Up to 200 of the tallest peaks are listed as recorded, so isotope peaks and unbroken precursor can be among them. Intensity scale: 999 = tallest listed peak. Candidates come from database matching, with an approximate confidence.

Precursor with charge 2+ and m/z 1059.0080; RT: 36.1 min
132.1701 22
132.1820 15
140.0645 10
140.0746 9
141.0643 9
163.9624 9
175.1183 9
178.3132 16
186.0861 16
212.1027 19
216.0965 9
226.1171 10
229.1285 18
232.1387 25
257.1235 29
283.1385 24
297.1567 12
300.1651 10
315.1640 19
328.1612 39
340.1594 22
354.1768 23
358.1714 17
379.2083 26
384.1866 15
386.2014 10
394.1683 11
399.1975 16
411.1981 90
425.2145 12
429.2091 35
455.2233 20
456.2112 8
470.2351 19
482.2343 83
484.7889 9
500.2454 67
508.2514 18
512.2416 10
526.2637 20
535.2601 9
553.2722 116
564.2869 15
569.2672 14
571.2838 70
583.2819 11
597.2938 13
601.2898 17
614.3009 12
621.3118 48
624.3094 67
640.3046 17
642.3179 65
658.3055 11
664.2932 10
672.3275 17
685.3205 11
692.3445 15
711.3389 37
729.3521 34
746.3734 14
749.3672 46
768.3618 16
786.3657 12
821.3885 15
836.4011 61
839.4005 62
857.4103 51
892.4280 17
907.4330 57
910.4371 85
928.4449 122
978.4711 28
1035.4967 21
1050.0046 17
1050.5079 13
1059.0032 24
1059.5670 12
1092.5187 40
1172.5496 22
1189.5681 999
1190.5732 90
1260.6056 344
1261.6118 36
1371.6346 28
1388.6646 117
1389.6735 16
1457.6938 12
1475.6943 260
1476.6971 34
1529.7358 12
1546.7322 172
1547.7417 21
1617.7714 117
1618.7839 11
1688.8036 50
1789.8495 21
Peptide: GGAAATAAASQAPGGAASGAGGQFGR
How sure: 99%
PTMs: none
Bonds covered: 22 of 25
Residues whose order the peaks leave open: G1-A3, G22-Q23
Peak assignments:
175.1183	y1
186.0861	b3
212.1027	int PGG
216.0965	int SQ
226.1171	int APG
229.1285	a4
232.1387	y2
257.1235	b4
283.1385	int APGG
297.1567	int QAP
300.1651	a5
315.1640	int AAAT
328.1612	b5
354.1768	int QAPG
358.1714	int AASQ
379.2083	y3
384.1866	int SQAP
411.1981	b6-H2O
429.2091	b6
482.2343	b7-H2O
500.2454	b7
553.2722	b8-H2O
564.2869	y5
571.2838	b8
621.3118	y6
624.3094	b9-H2O
642.3179	b9
692.3445	y7
711.3389	b10-H2O
729.3521	b10
749.3672	y8
836.4011	y9
839.4005	b11-H2O
857.4103	b11
907.4330	y10
910.4371	b12-H2O
928.4449	b12
978.4711	y11
1035.4967	y12
1050.0046	p-H2O++
1050.5079	p-H2O++ isotope
1059.0032	p++
1092.5187	y13
1172.5496	y14-NH3
1189.5681	y14
1190.5732	y14 isotope
1260.6056	y15
1261.6118	y15 isotope
1371.6346	y16-NH3
1388.6646	y16
1389.6735	y16 isotope
1457.6938	y17-H2O
1475.6943	y17
1476.6971	y17 isotope
1546.7322	y18
1547.7417	y18 isotope
1617.7714	y19
1618.7839	y19 isotope
1688.8036	y20
1789.8495	y21

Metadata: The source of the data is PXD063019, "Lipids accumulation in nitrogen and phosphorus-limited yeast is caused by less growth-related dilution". Species in the dataset: Yarrowia lipolytica and Rhodotorula toruloides. Sample details: strain: IFO0880; material: cells; method: label-free data-dependent acquisition, Orbitrap Fusion Lumos. For digestion, trypsin was used. Fragmentation was carried out by HCD.